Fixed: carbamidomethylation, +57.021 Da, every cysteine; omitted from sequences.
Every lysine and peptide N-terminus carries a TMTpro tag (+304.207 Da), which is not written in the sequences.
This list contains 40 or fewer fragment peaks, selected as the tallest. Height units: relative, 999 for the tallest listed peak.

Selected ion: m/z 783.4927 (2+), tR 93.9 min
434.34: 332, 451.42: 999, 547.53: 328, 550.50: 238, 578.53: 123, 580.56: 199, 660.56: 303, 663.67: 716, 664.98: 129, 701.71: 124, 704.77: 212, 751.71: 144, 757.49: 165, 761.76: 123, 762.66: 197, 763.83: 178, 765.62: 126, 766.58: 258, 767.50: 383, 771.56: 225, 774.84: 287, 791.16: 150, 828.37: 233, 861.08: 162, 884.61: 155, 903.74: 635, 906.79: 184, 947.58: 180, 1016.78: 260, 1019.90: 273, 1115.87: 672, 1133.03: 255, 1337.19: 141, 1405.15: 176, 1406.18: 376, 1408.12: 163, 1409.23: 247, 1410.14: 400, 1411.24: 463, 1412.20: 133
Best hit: EILQDLVK (fairly high, 95%)
Modifications: only the fixed ones
Share of listed intensity explained: 52%
Bond coverage: 6 of 7
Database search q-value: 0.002
Taxon: Homo sapiens
Peaks accounted for: b1 at 434.34, y1 at 451.42, b2 at 547.53, y2 at 550.50, b3 at 660.56, y3 at 663.67, b4-17 at 771.56, precursor-18^2 at 774.84, b5 at 903.74, y5 at 906.79, b6 at 1016.78, y6 at 1019.90, b7 at 1115.87, y7 at 1133.03

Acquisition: The sample comes from Homo sapiens. The sample: strain: Ramos; material: cells. Peptides were produced with trypsin as the protease. The fragmentation method was CID. Fragment masses are of low resolution, good to about 0.5 m/z.